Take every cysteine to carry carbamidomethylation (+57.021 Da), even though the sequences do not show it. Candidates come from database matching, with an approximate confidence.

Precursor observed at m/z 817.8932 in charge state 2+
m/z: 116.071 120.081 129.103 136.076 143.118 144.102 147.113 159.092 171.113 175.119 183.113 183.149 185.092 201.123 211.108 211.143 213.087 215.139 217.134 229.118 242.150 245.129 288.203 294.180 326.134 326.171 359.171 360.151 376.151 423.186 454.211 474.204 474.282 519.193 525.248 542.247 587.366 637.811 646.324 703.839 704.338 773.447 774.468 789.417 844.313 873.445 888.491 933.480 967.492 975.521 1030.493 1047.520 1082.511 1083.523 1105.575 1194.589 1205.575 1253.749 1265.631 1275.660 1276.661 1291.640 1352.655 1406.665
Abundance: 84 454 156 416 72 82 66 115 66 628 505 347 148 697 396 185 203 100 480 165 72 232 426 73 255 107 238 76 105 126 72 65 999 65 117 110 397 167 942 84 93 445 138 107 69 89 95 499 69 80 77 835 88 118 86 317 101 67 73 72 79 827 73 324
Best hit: EVDPFNCWIWLR (very high)
Theoretical neutral mass: 1633.7711 Da
Explained intensity: 71%
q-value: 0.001
Order not fixed by the main ion series: E1-V2
Ions assigned:
120.081: immonium F
159.092: immonium W
175.119: y1
185.092: internal DP-CO
201.123: a2
211.108: b2-H2O
213.087: internal DP
217.134: internal PF-CO
229.118: b2
245.129: internal PF
288.203: y2
326.134: b3-H2O
359.171: internal PFN
423.186: b4-H2O
474.282: y3
587.366: y4
637.811: y9-NH3^2
646.324: y9^2
703.839: y10^2
704.338: y10^2+i
773.447: y5
933.480: y6
1030.493: y7-NH3
1047.520: y7
1194.589: y8
1291.640: y9
1406.665: y10

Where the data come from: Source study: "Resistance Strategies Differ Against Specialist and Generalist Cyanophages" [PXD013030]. The protease used was trypsin. Acquisition: HCD on Q Exactive.